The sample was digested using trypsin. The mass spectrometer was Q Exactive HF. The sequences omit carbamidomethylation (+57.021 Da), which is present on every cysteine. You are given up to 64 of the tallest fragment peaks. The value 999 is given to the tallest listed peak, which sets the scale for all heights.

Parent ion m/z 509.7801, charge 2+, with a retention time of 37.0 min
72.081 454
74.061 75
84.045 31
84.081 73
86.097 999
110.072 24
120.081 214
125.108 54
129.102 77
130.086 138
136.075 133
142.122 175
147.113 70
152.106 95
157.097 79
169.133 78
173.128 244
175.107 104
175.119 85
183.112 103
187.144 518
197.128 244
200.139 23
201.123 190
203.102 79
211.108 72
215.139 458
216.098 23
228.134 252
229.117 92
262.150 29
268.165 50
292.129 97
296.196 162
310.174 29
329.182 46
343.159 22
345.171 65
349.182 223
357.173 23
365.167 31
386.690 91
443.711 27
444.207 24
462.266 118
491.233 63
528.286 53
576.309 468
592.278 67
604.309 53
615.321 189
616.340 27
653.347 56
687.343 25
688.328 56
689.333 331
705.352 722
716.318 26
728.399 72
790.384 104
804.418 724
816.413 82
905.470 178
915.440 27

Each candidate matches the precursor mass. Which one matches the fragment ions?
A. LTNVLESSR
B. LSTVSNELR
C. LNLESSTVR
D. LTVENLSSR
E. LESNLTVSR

Answer: D

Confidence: almost certain, 99%
Fragment annotation: immonium V = 72.081; immonium T = 74.061; immonium E-H2O = 84.045; immonium L/I = 86.097; int TV-CO = 173.128; y1+ = 175.119; int TV-H2O = 183.112; a2+ = 187.144; b2-H2O+ = 197.128; int NL-CO = 200.139; int TV = 201.123; int VE-H2O = 211.108; b2+ = 215.139; int NL = 228.134; int VE = 229.117; y2+ = 262.150; b3-H2O+ = 296.196; int VEN = 343.159; y3+ = 349.182; int TVEN = 444.207; y4+ = 462.266; y5+ = 576.309; b6-NH3+ = 653.347; y6-H2O+ = 687.343; y6-NH3+ = 688.328; y6+ = 705.352; y7+ = 804.418; y8+ = 905.470